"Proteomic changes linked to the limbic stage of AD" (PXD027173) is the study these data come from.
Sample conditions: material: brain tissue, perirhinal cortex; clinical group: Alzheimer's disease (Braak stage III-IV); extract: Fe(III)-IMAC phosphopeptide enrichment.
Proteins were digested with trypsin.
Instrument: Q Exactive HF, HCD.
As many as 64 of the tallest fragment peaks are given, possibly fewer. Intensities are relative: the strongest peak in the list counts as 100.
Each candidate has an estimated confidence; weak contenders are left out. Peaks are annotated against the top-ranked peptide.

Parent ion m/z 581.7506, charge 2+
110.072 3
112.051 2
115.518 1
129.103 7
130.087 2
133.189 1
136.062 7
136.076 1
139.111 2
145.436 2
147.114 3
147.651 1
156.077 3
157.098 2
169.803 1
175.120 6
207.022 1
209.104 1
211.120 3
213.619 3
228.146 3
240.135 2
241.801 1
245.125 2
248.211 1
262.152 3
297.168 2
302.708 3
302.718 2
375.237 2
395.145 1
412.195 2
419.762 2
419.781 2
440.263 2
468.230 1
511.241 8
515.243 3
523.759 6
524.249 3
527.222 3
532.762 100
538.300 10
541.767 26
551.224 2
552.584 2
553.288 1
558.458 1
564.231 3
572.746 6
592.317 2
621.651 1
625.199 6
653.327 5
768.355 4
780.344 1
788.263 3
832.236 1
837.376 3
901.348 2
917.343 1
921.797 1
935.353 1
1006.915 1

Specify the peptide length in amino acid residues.
It contains 9 residues.

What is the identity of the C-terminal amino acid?
Arginine, i.e. R.

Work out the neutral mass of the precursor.
Taking the proton mass 1.00728 off the m/z and then multiplying by 2 gives 1161.487 Da.

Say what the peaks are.
y1 (175.12), y2 (262.15), y3 (375.24), y4 (538.30), y5 (653.33), y6 (768.36), y7 (935.35), b2 (228.15), b3 (395.15), b5 (625.20), b6 (788.26), b7 (901.35), y2-NH3 (245.13), y7-H3PO4 (837.38), y7-H2O (917.34), b2-NH3 (211.12), b3-H3PO4 (297.17), b4-H3PO4 (412.20), b5-H3PO4 (527.22), parent-H3PO4(2+) (532.76), parent-H2O(2+) (572.75), Y immonium (136.08)

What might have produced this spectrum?
ARS(+79.97)DDYLSR
ID confidence: almost certain
Other candidates: none

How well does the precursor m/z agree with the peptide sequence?
The calculated value is m/z 581.7481, and the resulting error is +4.4 ppm.

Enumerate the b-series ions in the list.
b2, b3, b5, b6 and b7.